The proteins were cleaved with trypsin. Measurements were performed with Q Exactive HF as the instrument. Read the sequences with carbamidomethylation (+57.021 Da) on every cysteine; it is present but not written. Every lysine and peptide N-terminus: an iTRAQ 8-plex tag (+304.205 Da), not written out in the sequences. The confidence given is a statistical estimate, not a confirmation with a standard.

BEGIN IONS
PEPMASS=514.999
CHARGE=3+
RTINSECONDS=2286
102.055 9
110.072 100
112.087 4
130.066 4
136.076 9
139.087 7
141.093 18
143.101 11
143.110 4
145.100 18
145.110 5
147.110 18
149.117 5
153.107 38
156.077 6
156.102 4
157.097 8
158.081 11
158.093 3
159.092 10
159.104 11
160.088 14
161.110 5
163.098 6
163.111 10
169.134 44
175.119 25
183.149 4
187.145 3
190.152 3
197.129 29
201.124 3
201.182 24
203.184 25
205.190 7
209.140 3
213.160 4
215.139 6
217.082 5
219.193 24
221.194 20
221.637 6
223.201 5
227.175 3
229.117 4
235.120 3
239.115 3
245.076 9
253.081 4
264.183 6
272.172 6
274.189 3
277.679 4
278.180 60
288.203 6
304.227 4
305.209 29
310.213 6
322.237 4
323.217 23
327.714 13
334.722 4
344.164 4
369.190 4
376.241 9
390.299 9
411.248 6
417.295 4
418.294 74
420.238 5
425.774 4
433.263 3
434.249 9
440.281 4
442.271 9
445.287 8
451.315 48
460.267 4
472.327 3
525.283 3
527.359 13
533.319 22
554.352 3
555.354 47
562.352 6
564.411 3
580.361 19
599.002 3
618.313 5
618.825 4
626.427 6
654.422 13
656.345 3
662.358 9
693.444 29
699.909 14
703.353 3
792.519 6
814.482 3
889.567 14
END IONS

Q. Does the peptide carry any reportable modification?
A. No, none to report.

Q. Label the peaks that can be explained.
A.
451.315	y(1)
580.361	y(2)
693.444	y(3)
792.519	y(4)
889.567	y(5)
445.287	y(5)²⁺
418.294	b(1)
555.354	b(2)
278.180	b(2)²⁺
654.422	b(3)
327.714	b(3)²⁺
376.241	b(4)²⁺
425.774	b(5)²⁺
562.352	y(2)-H2O
554.352	y(7)-H2O²⁺
390.299	a(1)
527.359	a(2)
626.427	a(3)
310.213	internal-PVL
102.055	immonium E
110.072	immonium H

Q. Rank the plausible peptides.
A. IHVPVLEK
Match probability: 0.99